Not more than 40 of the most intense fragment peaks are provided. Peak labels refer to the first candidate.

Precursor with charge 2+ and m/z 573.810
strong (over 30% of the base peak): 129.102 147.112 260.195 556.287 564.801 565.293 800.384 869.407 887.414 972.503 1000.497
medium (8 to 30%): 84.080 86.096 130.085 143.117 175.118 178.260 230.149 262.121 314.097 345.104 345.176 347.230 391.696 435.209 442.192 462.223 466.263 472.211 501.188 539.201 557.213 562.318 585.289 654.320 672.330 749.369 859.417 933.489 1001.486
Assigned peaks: 147.112 -> y1, 260.195 -> y2, 347.230 -> y3, 562.318 -> y5, 933.489 -> y8, 472.211 -> b4, 585.289 -> b5, 672.330 -> b6, 800.384 -> b7, 887.414 -> b8, 1000.497 -> b9, 129.102 -> y1-H2O, 130.085 -> y1-NH3, 654.320 -> b6-H2O, 869.407 -> b8-H2O, 435.209 -> b8-H2O++, 859.417 -> a8, 972.503 -> a9, 564.801 -> parent-H2O++, 565.293 -> parent-NH3++, 84.080 -> imm(K-NH3), 86.096 -> imm(L/I)
Best candidate: GREEISQSIK
Chance of being right: 99%
Modifications: none
Elemental formula: C47H83N15O18
Theoretical neutral mass: 1145.6041 Da
Matched intensity: 70%
Bonds covered: 7 of 9
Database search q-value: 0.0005
Residues the ladder does not order: G1-R2

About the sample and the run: The peptides come from proteins digested with trypsin. Fragmentation was carried out by HCD.